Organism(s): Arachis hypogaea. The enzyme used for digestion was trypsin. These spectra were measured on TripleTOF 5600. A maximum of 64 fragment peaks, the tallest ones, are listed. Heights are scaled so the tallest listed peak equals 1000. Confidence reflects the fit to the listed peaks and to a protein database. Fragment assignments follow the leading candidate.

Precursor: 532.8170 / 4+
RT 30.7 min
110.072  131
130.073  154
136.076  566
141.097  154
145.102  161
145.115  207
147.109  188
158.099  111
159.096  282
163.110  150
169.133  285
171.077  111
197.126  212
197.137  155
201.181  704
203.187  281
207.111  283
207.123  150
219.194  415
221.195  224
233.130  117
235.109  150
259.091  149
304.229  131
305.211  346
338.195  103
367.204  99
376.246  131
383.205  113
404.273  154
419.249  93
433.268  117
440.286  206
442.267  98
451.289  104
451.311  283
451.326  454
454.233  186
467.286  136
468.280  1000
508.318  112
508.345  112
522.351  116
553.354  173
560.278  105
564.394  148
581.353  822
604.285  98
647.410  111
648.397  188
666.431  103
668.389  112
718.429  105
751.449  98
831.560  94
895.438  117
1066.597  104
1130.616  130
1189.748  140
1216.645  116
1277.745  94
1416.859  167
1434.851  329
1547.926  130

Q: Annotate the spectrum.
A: 451.311 -> y1; 522.351 -> y2; 831.560 -> y5; 1189.748 -> y8; 1434.851 -> y11; 1547.926 -> y12; 468.280 -> b1; 581.353 -> b2; 440.286 -> a1; 136.076 -> Y immonium; 305.211 -> cleaved tag

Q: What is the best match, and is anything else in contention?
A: (itraq8)-YLLGTSMARPVIAK(itraq8)
Assignment confidence: very strong, 99%
Not ruled out: -

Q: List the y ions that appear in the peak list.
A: y1, y2, y5, y8, y11 and y12.